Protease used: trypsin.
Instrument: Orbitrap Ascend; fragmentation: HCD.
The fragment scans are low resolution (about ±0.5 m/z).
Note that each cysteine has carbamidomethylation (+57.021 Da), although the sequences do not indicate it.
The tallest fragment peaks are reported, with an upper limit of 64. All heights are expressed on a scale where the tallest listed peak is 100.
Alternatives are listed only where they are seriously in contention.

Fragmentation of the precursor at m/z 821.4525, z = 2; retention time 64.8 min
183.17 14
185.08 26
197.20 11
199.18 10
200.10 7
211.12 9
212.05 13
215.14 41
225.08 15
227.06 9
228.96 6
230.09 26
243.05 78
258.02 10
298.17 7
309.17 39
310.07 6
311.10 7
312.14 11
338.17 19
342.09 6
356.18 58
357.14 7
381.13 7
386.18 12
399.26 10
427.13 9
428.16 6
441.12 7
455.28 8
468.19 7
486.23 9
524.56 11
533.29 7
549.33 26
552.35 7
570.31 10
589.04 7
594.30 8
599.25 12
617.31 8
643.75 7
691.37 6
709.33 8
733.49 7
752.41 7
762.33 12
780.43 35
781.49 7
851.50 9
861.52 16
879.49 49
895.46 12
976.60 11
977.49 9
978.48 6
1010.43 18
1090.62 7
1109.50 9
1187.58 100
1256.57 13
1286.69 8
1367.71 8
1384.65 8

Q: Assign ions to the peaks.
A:
| m/z | ion |
|---|---|
| 1187.58 | y11 |
| 243.05 | b2 |
| 356.18 | b3 |
| 215.14 | a2 |
| 309.17 | y3 |
| 338.17 | b3-H2O |
| 225.08 | b2-H2O |
| 212.05 | y2 |
| 386.18 | y7-H2O²⁺ |
| 977.49 | y9 |
| 455.28 | b4 |
| 594.30 | y11²⁺ |
| 1286.69 | y12 |
| 357.14 | b3 iso1 |
| 1090.62 | y10 |
| 552.35 | b5 |
| 643.75 | y12²⁺ |
| 978.48 | y9 iso1 |
| 691.37 | y13-H2O²⁺ |

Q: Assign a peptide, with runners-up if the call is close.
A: ELLVPLTSSMYVPGK[+8.0142] (prob. 0.99)

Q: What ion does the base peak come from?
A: m/z 1187.58 is assigned as y11, that is, the last 11 residues (PLTSSMYVPGK), charge 1+.